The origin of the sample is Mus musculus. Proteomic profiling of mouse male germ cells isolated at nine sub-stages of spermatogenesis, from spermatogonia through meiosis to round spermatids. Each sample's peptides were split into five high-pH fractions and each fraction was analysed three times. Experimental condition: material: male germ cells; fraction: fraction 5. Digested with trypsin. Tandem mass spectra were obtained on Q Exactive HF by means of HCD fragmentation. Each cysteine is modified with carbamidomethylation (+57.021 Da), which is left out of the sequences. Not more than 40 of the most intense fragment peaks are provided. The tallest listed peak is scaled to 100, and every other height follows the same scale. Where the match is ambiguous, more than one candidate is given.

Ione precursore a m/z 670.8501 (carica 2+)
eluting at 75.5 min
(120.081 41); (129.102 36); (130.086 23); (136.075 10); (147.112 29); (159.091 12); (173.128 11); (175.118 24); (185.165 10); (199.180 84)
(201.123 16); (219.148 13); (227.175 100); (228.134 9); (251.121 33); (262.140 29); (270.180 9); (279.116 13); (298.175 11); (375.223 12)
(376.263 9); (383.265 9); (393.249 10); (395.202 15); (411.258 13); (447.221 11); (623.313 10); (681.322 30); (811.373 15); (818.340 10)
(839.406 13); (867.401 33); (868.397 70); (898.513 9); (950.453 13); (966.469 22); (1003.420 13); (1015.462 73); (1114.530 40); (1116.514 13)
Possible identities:
- ILVFGGMVEYGR [99%]
Formula: C62H97N15O16S | Theoretical neutral mass: 1339.6958 Da | Precursor mass error: -7.6 ppm | From protein: Host cell factor 2 (Hcfc2, Q9D968) | Species: Mus musculus | Order taken from the database: G6-M7, V8-E9, Y10-G11
Ions assigned: 227.18: b2; 199.18: a2; 1015.46: y9; 868.40: y8; 120.08: imm F; 1114.53: y10; 175.12: y1; 395.20: y3; 811.37: y7; 623.31: y5; 136.08: imm Y